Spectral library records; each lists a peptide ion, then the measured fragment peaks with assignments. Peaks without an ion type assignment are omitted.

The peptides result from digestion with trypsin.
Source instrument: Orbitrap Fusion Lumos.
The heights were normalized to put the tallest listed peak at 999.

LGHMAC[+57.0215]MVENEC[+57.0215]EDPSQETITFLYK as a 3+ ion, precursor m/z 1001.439
102.055	140	Imm-E
110.071	200	Imm-H
129.102	157	y1-H2O+
130.086	118	y1-NH3+
133.043	233	Imm-C(cam)
136.076	109	Imm-Y
147.113	241	y1+
157.097	114	int. PS-CO
185.092	179	int. PS
216.098	116	int. SQ
249.123	132	int. TF
272.070	145	int. EC[+57.0215]-H2O
290.080	209	int. EC[+57.0215]
295.140	185	int. PSQ-H2O
308.171	507	b3+
310.176	627	y2+
313.150	240	int. PSQ
326.127	134	int. GHM
362.207	238	int. ITF
397.164	95	int. GHMA
405.107	431	int. C[+57.0215]ED
411.217	96	a4+
423.259	346	y3+
439.211	241	b4+
442.194	263	int. PSQE
482.257	103	a5+
510.248	467	b5+
543.238	165	int. PSQET
570.329	325	y4+
642.289	138	a6+
656.324	103	int. PSQETI
670.276	505	b6+
671.377	677	y5+
784.460	210	y6+
801.318	901	b7+
872.396	293	a8+
885.511	247	y7+
900.385	999	b8+
1014.550	363	y8+
1029.427	581	b9+
1125.580	113	y9-NH3+
1229.653	130	y10+
1326.693	959	y11+
1676.599	138	b14+
ID confidence: 99%